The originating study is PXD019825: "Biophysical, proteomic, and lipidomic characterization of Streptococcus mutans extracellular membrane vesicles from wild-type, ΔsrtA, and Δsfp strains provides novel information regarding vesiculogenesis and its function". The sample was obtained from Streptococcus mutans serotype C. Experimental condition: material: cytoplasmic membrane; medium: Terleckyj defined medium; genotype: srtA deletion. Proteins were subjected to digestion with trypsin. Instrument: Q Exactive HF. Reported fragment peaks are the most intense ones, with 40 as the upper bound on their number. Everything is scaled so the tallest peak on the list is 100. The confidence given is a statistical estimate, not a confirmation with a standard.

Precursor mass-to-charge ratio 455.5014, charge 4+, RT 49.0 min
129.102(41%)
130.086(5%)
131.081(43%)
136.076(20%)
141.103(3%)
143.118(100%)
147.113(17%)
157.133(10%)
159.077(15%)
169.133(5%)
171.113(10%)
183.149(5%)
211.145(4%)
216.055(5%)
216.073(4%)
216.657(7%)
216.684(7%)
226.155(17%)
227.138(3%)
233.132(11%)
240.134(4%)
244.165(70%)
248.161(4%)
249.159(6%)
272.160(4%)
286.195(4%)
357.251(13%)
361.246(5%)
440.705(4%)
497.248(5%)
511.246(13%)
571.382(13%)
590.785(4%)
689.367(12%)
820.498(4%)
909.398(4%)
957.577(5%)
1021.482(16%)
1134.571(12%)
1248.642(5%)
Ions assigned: 143.118 [a2] | 244.165 [y2] | 131.081 [internal SA-CO] | 129.102 [y1-H2O] | 136.076 [Y immonium] | 147.113 [y1] | 226.155 [y2-H2O] | 159.077 [internal SA] | 357.251 [y3] | 689.367 [y11^2] | 171.113 [b2] | 130.086 [y1-NH3] | 957.577 [y8] | 183.149 [internal LP-CO] | 240.134 [b3-H2O] | 820.498 [y7] | 211.145 [internal LP] | 272.160 [internal ISA] | 227.138 [y2-NH3]
Putative peptide: GISALYEQHHNVILPK, 90%
PTMs: none
Chemical formula: C83H131N23O23
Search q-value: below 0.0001
Protein match: ATP-dependent Clp protease ATP-binding subunit (IGS65_003420, A0AAX1K4C1)
Taxon: Streptococcus mutans
Precursor neutral mass: 1817.976 Da